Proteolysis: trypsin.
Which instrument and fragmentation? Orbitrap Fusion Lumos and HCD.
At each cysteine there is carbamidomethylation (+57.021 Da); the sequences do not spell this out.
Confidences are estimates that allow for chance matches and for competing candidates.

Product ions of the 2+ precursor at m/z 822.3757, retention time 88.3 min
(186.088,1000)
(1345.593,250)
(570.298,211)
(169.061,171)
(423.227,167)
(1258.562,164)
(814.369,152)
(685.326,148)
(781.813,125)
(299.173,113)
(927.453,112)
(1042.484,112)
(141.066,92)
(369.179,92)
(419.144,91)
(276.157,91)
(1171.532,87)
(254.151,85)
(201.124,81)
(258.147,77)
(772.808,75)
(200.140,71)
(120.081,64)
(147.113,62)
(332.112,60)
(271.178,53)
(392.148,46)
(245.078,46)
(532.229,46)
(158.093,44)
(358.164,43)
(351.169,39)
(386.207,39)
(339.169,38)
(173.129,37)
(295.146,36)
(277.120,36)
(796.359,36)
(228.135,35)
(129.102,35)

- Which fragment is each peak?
  147.113	y1 +K
276.157	y2 +E
423.227	y3 +F
570.298	y4 +F
685.326	y5 +D
814.369	y6 +E
927.453	y7 +I
1042.484	y8 +D
1171.532	y9 +E
1258.562	y10 +S
1345.593	y11 +S
186.088	b2 +AN
299.173	b3 +I
386.207	b4 +S
129.102	y1-H2O
258.147	y2-H2O
796.359	y6-H2O
169.061	b2-NH3
369.179	b4-NH3
158.093	a2
271.178	a3
173.129	int(IS-CO)
200.140	int(NI-CO)
201.124	int(IS)
228.135	int(NI)
245.078	int(ED)
277.120	int(FE)
295.146	int(FF)
332.112	int(SED)
358.164	int(EDI)
392.148	int(EDF)
419.144	int(SSED)
120.081	Imm-F

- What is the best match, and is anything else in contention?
  ANISSEDIEDFFEK
Certainty: 0.99
Also possible: none

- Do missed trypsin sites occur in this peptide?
  None.

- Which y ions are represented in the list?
  y1, y2, y3, y4, y5, y6, y7, y8, y9, y10 and y11.

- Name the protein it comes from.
  Ribosome biogenesis protein NOP53 (At2g40430, O22892), residues 17 to 30; it is shared, with other genes numbering 5.

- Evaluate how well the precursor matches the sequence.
  The theoretical value, m/z 822.3754, yields a relative error of +0.4 ppm.